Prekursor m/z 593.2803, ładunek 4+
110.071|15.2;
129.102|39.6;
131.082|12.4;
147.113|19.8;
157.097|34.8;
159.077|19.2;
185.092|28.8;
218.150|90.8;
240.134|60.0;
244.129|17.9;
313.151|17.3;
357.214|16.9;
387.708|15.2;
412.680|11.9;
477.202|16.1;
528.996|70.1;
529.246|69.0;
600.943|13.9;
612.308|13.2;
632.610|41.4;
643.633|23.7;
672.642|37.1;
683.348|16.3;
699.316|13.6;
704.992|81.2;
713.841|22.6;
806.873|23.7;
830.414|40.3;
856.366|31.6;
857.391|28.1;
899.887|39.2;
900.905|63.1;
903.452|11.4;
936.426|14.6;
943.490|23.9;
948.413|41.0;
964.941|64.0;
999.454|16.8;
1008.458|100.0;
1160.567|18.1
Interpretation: ASVPSGASTGEHEAWELRDGDAK
Match probability: 99%
Theoretical neutral mass: 2369.0884 Da
Precursor mass error: +1.6 ppm
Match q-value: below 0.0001
Precursor neutral mass: 2369.092 Da
Order not fixed by the main ion series: A1-S2, G10-E11, H12-E13, A14-W15, L17-D21
Labelled peaks:
immonium H 110.071
y1-H2O 129.102
a2 131.082
y1 147.113
internal-PS-CO 157.097
b2 159.077
internal-PS 185.092
y2 218.150
b3-H2O 240.134
internal-PSGA 313.151
y7^2+ 387.708
y20^4+ 528.996
y20^4+ isotope 529.246
y16^3+ 600.943
y18^3+ 643.633
y19^3+ 672.642
y20^3+ 704.992
y12^2+ 713.841
y14^2+ 806.873
y15^2+ 857.391
y16^2+ 900.905
y8 903.452
y17^2+ 936.426
y18^2+ 964.941
y19-H2O^2+ 999.454
y19^2+ 1008.458
y10 1160.567

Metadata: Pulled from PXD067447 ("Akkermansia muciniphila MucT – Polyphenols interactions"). The origin of the sample is Akkermansia muciniphila ATCC BAA-835. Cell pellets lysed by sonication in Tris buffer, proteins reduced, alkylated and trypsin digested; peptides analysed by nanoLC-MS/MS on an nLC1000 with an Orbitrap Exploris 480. Experimental condition: strain: MucT (ATCC BAA-835); material: cells; medium: basal medium; treatment: vehicle control; time: 12 h. The protease here was trypsin. Recorded with HCD fragmentation (instrument: Orbitrap Exploris 480).